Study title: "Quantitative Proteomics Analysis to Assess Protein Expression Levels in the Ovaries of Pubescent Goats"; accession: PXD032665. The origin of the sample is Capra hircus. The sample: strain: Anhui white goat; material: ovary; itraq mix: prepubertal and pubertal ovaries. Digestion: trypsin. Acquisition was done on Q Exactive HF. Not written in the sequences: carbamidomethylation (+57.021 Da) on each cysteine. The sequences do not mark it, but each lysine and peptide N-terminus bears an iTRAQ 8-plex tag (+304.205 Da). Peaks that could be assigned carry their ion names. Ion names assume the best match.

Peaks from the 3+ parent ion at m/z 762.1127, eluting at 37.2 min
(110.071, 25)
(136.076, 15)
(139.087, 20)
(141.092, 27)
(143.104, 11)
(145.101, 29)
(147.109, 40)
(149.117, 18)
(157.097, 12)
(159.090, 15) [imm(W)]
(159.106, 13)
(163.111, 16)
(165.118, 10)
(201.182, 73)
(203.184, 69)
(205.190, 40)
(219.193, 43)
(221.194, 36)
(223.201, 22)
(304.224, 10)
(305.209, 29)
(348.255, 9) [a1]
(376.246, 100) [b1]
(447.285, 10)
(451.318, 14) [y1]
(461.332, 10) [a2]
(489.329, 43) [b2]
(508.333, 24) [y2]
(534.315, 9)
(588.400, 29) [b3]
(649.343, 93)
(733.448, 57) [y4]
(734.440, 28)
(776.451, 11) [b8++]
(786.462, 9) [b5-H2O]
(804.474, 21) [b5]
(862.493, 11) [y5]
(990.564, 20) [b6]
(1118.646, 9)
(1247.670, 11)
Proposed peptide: ALVSEWKEPQGK (confidence 0.99)
Modified residues: only the fixed ones; Molecular formula: C83[13C]21H170N25[15N]3O28; Calculated monoisotopic mass: 2283.3355 Da; Explained intensity: 34%; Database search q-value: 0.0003; Neutral mass: 2283.316 Da